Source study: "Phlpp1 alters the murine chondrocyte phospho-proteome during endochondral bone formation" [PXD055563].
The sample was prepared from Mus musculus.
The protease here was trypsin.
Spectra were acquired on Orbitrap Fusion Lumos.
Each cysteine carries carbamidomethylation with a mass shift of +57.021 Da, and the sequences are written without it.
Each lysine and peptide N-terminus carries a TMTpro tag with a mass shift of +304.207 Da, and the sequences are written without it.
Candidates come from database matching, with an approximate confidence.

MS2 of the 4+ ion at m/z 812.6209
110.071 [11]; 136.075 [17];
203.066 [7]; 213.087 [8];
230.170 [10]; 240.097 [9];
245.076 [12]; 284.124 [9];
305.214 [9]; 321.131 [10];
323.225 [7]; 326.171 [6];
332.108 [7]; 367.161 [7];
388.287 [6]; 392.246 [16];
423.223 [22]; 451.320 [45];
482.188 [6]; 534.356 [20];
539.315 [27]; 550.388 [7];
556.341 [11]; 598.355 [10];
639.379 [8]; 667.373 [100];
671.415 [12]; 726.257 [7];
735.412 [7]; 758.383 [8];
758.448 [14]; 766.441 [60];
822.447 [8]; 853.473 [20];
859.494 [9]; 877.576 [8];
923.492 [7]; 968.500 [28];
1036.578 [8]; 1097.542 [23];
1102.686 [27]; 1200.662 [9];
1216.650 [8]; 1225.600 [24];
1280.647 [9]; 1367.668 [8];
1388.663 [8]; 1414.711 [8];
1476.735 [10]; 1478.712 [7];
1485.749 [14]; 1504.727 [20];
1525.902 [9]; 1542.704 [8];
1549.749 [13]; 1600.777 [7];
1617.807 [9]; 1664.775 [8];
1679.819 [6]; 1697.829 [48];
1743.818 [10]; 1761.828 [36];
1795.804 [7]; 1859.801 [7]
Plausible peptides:
  SFQVSDEQYPDAT[Phospho]DEDLTSHM[Oxidation]K, probability 0.99
Mods: phosphorylation on T13 and oxidation on M21
Elemental formula: C123[13C]14H210N29[15N]4O53PS
Calculated monoisotopic mass: 3246.4561 Da
Explained intensity: 66%
Source protein: Osteopontin (Spp1, P10923)
Taxon: Mus musculus
Measured neutral mass: 3246.454 Da
Residues the ladder does not order: P10-D14, E15-D16
Peak annotations:
* 451.320 = y1
* 598.355 = y2
* 735.412 = y3
* 822.447 = y4
* 923.492 = y5
* 1036.578 = y6
* 1280.647 = y8
* 1859.801 = y13
* 392.246 = b1
* 539.315 = b2
* 667.373 = b3
* 766.441 = b4
* 853.473 = b5
* 968.500 = b6
* 1097.542 = b7
* 1225.600 = b8
* 1388.663 = b9
* 534.356 = y2-CH4SO
* 671.415 = y3-CH4SO
* 758.448 = y4-CH4SO
* 859.494 = y5-CH4SO
* 1216.650 = y8-CH4SO
* 1478.712 = y10-H3PO4
* 1549.749 = y11-H3PO4
* 1664.775 = y12-H3PO4
* 1761.828 = y13-H3PO4
* 1795.804 = y13-CH4SO
* 639.379 = a3
* 203.066 = internal SD
* 213.087 = internal PD
* 245.076 = internal DE
* 284.124 = internal PDA
* 332.108 = internal SDE
* 110.071 = imm(H)
* 136.075 = imm(Y)
* 305.214 = intact tag